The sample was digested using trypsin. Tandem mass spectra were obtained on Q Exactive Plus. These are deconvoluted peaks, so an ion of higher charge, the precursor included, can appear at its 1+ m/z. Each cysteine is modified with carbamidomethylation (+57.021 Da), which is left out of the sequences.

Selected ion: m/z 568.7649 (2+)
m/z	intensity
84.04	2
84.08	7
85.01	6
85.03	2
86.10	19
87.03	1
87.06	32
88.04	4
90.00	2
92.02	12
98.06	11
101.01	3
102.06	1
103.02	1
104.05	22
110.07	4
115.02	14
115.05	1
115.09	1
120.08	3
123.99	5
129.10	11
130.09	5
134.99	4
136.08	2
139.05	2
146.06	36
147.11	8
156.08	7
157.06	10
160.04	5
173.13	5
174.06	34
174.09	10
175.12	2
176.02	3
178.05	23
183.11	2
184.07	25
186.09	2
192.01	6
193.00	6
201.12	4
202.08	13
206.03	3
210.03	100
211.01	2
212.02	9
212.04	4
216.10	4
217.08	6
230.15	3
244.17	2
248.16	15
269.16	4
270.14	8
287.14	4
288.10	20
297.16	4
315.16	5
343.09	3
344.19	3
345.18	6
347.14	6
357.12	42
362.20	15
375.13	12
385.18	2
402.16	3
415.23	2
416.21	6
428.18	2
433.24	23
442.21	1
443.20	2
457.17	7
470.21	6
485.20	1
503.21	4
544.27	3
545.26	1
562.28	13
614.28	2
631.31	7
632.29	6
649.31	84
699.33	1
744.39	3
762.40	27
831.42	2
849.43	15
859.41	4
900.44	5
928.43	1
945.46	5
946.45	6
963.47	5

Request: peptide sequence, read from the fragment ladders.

Converting the precursor at m/z 568.7649 (2+) to neutral mass gives 1135.515 Da.

y series, C-terminal residue first, counted from water plus a proton (19.018):
y1 147.11: +128.09 = K
y2 248.16: +101.05 = T
y3 362.20: +114.04 = N
y4 433.24: +71.04 = A
y5 562.28: +129.04 = E
y6 649.31: +87.03 = S
y7 762.40: +113.09 = L/I
y8 849.43: +87.03 = S
y9 963.47: +114.04 = N
Spacing between the final y ion and MH+: 173.05 = M with the terminal +42.01

Series: b; read from: N-terminus; start: a proton (1.007):
b1 174.06: +173.05 = M with the terminal +42.01
b2 288.10: +114.04 = N
b3 375.13: +87.03 = S

Answer: the peptide is (ac)-MNSLSEANTK, with calculated mass 1135.518 Da. The mass differences alone cannot distinguish L from I.

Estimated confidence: very high, 99%
Matched peaks:
84.04  immonium E-H2O
84.08  immonium K-NH3
86.10  immonium L/I
87.06  immonium N
102.06  immonium E
104.05  immonium M
129.10  y1-H2O
130.09  y1-NH3
146.06  a1
147.11  y1
173.13  internal SL-CO
174.06  b1
174.09  internal NS-CO
183.11  internal SL-H2O
184.07  internal NS-H2O
186.09  internal AN
201.12  internal SL
202.08  internal NS
216.10  internal NT
217.08  internal SE
230.15  y2-H2O
248.16  y2
287.14  internal ANT
288.10  b2
297.16  internal NSL-H2O
315.16  internal NSL
344.19  y3-H2O
345.18  y3-NH3
347.14  a3
357.12  b3-H2O
362.20  y3
375.13  b3
402.16  internal SEAN
415.23  y4-H2O
416.21  y4-NH3
433.24  y4
544.27  y5-H2O
562.28  y5
631.31  y6-H2O
632.29  y6-NH3
649.31  y6
744.39  y7-H2O
762.40  y7
831.42  y8-H2O
849.43  y8
945.46  y9-H2O
946.45  y9-NH3
963.47  y9